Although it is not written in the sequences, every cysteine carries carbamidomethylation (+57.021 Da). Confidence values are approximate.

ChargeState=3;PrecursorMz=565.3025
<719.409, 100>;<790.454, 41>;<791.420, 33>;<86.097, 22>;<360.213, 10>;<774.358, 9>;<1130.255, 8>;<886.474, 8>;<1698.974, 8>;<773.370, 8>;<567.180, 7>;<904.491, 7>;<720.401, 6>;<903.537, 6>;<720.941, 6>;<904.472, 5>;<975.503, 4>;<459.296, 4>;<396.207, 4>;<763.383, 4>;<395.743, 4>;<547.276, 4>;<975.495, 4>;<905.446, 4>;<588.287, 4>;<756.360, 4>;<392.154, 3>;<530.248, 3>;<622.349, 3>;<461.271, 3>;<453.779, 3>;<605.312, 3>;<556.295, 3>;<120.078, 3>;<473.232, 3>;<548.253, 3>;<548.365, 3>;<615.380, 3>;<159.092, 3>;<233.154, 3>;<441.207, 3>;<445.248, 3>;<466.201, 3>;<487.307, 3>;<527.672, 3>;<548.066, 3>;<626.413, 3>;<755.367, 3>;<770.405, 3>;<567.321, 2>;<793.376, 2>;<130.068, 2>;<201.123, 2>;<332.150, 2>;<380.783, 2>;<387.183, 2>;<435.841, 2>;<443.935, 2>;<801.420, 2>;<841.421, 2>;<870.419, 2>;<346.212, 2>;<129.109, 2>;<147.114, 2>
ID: ETLFNWLAPYIAGAK
Confidence: 99%
Modified residues: none; Theoretical neutral mass: 1692.8875 Da; Matched intensity: 54%; Bond coverage: 7 of 14; Organism: Pseudomonas fluorescens; Residues whose order the peaks leave open: E1-W6, A12-A14
Fragment assignments: [(719.409, "y7+"), (790.454, "y8+"), (86.097, "imm(L/I)"), (360.213, "y7++"), (774.358, "b6-NH3+"), (773.370, "b6-H2O+"), (903.537, "y9+"), (904.472, "b7+"), (459.296, "y5+"), (975.495, "b8+"), (622.349, "y6+"), (473.232, "b4-H2O+"), (159.092, "imm(W)"), (445.248, "LAPY internal"), (201.123, "y2-NH3+"), (346.212, "y4+"), (147.114, "y1+")]

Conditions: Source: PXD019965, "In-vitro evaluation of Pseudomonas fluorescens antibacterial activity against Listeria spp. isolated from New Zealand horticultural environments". The biological source of the sample is Pseudomonas fluorescens. Experimental condition: material: cells; medium: BHI broth; time: 24 h growth; extract: whole-cell lysate, tryptic digest. Enzyme: trypsin. Measured on TripleTOF 6600.